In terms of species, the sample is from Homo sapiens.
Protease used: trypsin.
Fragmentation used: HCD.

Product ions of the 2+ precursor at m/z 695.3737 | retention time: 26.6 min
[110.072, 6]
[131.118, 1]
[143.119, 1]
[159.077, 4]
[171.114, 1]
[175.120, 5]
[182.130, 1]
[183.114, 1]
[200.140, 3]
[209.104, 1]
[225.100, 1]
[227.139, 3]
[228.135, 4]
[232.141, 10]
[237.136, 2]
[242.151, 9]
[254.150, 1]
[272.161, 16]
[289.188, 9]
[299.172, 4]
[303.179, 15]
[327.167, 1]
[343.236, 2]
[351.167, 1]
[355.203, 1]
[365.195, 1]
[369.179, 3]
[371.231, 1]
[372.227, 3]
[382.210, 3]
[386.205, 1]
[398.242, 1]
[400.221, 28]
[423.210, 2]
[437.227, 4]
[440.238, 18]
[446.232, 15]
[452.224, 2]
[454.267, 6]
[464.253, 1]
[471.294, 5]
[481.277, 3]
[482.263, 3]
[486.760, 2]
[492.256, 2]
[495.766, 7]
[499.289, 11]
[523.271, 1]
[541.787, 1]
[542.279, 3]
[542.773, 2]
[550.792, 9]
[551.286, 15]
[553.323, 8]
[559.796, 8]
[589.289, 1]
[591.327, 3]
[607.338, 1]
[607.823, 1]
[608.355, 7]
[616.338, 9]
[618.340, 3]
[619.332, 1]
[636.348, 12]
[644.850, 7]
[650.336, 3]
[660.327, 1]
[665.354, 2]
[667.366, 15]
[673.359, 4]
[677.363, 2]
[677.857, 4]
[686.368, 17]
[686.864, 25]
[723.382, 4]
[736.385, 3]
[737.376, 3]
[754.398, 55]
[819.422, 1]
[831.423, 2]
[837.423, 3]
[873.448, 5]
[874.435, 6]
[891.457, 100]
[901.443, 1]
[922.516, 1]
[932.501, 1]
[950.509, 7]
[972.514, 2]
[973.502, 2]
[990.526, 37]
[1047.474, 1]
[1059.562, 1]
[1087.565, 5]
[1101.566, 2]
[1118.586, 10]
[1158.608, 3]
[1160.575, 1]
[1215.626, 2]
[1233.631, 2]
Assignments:
- 175.120: y1 +R
- 232.141: y2 +G
- 303.179: y3 +A
- 440.238: y4 +H
- 553.323: y5 +L
- 667.366: y6 +N
- 754.398: y7 +S
- 891.457: y8 +H
- 446.232: y8²⁺
- 990.526: y9 +V
- 495.766: y9²⁺
- 1118.586: y10 +Q
- 559.796: y10²⁺
- 616.338: y11²⁺ +L
- 644.850: y12²⁺ +G
- 159.077: b2 +TG
- 272.161: b3 +L
- 400.221: b4 +Q
- 499.289: b5 +V
- 636.348: b6 +H
- 723.382: b7 +S
- 837.423: b8 +N
- 950.509: b9 +L
- 1087.565: b10 +H
- 1158.608: b11 +A
- 1215.626: b12 +G
- 423.210: y4-NH3
- 650.336: y6-NH3
- 736.385: y7-H2O
- 737.376: y7-NH3
- 873.448: y8-H2O
- 874.435: y8-NH3
- 437.227: y8-H2O²⁺
- 972.514: y9-H2O
- 973.502: y9-NH3
- 486.760: y9-H2O²⁺
- 1101.566: y10-NH3
- 550.792: y10-H2O²⁺
- 551.286: y10-NH3²⁺
- 607.338: y11-H2O²⁺
- 607.823: y11-NH3²⁺
- 254.150: b3-H2O
- 382.210: b4-H2O
- 481.277: b5-H2O
- 482.263: b5-NH3
- 618.340: b6-H2O
- 932.501: b9-H2O
- 372.227: a4
- 471.294: a5
- 608.355: a6
- 922.516: a9
- 686.368: prec-H2O²⁺
- 686.864: prec-NH3²⁺
- 143.119: int(GL-CO)
- 171.114: int(GL)
- 200.140: int(QV-CO)
- 209.104: int(HA)
- 225.100: int(HS)
- 228.135: int(QV)
- 237.136: int(VH)
- 242.151: int(LQ)
- 299.172: int(GLQ)
- 365.195: int(QVH)
- 398.242: int(GLQV)
- 452.224: int(QVHS)
- 110.072: imm H
Proposed sequence: TGLQVHSNLHAGR - 99%
Formula: C58H96N22O18
Calculated monoisotopic mass: 1388.7273 Da
Mass error: +4.0 ppm
Bond coverage: 12 of 12
Protein: Basic helix-loop-helix ARNT-like protein 2 (BMAL2, Q8WYA1)
Neutral mass: 1388.733 Da
Order not fixed by the main ion series: none